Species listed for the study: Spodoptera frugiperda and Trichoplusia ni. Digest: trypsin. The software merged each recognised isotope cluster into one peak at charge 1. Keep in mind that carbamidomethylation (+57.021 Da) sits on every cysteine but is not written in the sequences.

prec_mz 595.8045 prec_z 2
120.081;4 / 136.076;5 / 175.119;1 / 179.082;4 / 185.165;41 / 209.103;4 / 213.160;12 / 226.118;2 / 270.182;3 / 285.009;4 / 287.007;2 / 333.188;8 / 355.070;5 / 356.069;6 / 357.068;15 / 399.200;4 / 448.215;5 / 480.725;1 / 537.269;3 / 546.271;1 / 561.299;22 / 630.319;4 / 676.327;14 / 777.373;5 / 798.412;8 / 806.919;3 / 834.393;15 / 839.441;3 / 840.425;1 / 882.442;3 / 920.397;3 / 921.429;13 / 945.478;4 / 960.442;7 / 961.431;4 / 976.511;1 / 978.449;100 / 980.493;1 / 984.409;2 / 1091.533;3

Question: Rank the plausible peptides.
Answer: VIGSGTN[+0.9840]LDSAR
Probability correct: 99%

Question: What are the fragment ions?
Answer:
978.45	y10
185.17	a2
561.30	y5
834.39	y8
676.33	y6
921.43	y9
213.16	b2
333.19	y3
960.44	y10-H2O
777.37	y7
448.22	y4
961.43	y10-NH3
537.27	y11-H2O++
270.18	b3
1091.53	y11
480.73	y10-H2O++
175.12	y1
546.27	y11++